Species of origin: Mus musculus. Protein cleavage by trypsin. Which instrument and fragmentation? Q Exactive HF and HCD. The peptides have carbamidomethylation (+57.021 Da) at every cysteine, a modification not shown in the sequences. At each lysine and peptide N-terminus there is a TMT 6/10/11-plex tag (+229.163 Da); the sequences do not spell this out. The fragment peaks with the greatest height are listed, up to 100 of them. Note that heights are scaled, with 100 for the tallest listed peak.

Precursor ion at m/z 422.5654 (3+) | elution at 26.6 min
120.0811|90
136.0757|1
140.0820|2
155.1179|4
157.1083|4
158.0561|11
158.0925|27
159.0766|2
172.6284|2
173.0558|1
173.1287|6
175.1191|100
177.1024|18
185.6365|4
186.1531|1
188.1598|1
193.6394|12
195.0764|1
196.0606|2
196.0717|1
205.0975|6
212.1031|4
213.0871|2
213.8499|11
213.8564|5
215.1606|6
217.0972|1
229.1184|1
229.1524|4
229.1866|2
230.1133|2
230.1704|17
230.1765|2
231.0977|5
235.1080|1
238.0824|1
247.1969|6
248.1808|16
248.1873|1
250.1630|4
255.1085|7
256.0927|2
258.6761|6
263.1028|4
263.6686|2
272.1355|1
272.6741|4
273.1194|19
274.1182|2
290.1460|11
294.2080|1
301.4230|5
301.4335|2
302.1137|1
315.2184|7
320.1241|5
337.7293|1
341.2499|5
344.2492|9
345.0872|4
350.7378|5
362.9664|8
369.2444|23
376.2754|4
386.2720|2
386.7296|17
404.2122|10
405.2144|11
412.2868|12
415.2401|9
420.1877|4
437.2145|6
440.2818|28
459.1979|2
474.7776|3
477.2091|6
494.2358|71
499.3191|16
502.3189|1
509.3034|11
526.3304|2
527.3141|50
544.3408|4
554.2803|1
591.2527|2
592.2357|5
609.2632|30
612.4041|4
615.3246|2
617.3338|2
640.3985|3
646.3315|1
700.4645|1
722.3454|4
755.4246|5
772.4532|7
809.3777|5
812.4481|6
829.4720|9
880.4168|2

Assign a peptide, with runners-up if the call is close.
RASIDGFDR (confidence 99%)

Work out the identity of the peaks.
120.08 immonium F; 157.11 y1-H2O; 158.09 y1-NH3; 159.08 int AS; 173.06 int DG; 175.12 y1; 177.10 int GF-CO; 193.64 b1++; 205.10 int GF; 229.12 int ID; 230.17 tag ion; 235.11 int FD-CO; 263.10 int FD; 263.67 b3-H2O++; 272.14 y2-H2O; 272.67 b3++; 273.12 y2-NH3; 290.15 y2; 320.12 int DGF; 386.27 b1; 386.73 b5++; 415.24 b6++; 420.19 y3-NH3; 437.21 y3; 440.28 b2-NH3; 477.21 y4-NH3; 494.24 y4; 526.33 b3-H2O; 527.31 b3-NH3; 544.34 b3; 591.25 y5-H2O; 592.24 y5-NH3; 609.26 y5; 640.40 b4-NH3; 722.35 y6; 755.42 b5-NH3; 772.45 b5; 809.38 y7; 812.45 b6-NH3; 829.47 b6; 880.42 y8

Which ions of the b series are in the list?
b1, b3, b5 and b6.